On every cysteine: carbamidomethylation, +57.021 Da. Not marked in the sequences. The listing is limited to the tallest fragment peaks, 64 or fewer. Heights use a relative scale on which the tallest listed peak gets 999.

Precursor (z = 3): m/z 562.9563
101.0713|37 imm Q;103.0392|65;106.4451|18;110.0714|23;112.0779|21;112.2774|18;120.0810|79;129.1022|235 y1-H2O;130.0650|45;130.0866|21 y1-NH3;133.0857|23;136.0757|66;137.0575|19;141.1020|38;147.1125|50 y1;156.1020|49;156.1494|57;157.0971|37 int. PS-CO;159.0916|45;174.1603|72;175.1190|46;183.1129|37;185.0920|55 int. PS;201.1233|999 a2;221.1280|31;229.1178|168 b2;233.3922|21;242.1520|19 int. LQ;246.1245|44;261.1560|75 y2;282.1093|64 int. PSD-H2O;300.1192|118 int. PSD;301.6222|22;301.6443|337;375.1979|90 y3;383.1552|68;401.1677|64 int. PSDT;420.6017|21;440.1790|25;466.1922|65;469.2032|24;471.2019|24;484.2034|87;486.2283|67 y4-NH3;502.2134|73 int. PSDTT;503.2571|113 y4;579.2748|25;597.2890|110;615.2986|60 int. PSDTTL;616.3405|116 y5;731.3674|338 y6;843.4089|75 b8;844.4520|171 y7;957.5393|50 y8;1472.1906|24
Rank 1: DIPSDTTLLDLQNNK (very high, 99%)
Mods: none | Calculated mass: 1685.8472 Da | Precursor mass error: -0.1 ppm | Explained intensity: 65% | Bonds covered: 9 of 14 | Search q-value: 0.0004 | Precursor neutral mass: 1685.847 Da | Residues whose order the peaks leave open: D1-I2, P3-T7

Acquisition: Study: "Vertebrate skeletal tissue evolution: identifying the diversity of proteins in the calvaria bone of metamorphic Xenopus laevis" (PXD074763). Biological source: Xenopus laevis. Recorded for this sample: material: calvaria bone (frontoparietal); time: stage NF60 (metamorphic tadpole). Protein digestion was performed with trypsin. Instrument for these spectra: Q Exactive HF-X. The peak lists were processed by MaxQuant, which moves fragments of known charge to their 1+ m/z.